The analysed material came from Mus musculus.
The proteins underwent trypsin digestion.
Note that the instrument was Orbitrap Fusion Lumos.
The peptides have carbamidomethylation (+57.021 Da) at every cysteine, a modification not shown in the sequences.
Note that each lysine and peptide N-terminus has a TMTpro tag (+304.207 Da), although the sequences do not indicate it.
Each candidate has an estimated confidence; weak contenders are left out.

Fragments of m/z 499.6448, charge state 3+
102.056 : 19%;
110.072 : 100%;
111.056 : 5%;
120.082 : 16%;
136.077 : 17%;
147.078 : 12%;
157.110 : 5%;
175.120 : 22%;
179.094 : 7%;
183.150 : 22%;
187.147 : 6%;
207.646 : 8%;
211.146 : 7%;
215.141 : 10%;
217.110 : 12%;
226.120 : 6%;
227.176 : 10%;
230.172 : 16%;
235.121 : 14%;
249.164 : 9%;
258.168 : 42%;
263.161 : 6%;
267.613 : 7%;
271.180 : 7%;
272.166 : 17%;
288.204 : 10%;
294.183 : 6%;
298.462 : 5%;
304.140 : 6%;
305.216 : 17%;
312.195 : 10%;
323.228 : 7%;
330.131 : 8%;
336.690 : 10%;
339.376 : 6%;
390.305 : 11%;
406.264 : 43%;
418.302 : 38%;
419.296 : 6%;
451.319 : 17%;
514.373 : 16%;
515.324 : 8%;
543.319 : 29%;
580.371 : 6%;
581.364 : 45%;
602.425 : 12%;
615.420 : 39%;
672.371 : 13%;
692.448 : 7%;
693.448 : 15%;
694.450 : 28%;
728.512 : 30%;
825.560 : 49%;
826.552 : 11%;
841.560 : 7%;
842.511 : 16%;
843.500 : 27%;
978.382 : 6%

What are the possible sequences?
THEPLTLLLR
Estimated probability: 99%
Other possibilities: nothing close

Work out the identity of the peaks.
102.056: Imm-E
110.072: Imm-H
157.110: y1-18
175.120: y1
183.150: PL-28 internal
187.147: LT-28 internal
211.146: PL internal
215.141: LT internal
227.176: LL internal
263.161: b2-18^2+
271.180: y2-17
272.166: b2^2+
288.204: y2
294.183: PLT-18 internal
305.216: tag ion
312.195: PLT internal
336.690: b3^2+
406.264: b1
514.373: y4
515.324: a2
543.319: b2
615.420: y5
672.371: b3
728.512: y6
825.560: y7

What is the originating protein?
CST complex subunit CTC1 (Ctc1, Q5SUQ9), residues 1129 to 1138.

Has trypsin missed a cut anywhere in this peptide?
The peptide contains none.

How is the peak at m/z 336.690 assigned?
You are looking at b3^2+ at m/z 336.690, which corresponds to the first 3 residues (THE), charge 2+.